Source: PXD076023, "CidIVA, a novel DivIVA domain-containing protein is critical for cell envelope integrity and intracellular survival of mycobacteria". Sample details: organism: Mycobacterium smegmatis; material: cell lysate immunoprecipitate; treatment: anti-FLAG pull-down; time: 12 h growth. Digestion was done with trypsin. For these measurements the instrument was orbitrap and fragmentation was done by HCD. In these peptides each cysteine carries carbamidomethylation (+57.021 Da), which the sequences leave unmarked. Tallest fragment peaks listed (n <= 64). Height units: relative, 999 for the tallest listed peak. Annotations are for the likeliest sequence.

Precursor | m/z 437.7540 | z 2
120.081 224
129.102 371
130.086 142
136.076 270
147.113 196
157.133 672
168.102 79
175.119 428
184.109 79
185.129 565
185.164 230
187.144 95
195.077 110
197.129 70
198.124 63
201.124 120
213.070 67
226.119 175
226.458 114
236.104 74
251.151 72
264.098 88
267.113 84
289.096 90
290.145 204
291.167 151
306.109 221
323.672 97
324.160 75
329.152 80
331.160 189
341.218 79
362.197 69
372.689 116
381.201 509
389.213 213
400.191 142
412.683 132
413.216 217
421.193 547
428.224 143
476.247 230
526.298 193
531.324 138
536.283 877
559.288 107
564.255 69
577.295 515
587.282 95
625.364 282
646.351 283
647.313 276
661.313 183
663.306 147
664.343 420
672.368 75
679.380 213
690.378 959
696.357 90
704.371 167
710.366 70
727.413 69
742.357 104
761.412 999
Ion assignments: [(147.113, "y_1 +K"), (291.167, "y_3 +SG"), (476.247, "y_5 +NA"), (577.295, "y_6 +T"), (690.378, "y_7 +L"), (761.412, "y_8 +A"), (185.129, "b_2 +IA"), (129.102, "y_1-18"), (130.086, "y_1-17"), (559.288, "y_6-18"), (672.368, "y_7-18"), (157.133, "a_2")]
Peptide call: IALTNASGK
Certainty: confident
Alternatives: none
Chemical formula: C37H67N11O13
Monoisotopic mass: 873.4920 Da
Error: +1.7 ppm
Explained intensity: 35%
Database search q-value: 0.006
Precursor neutral mass: 873.493 Da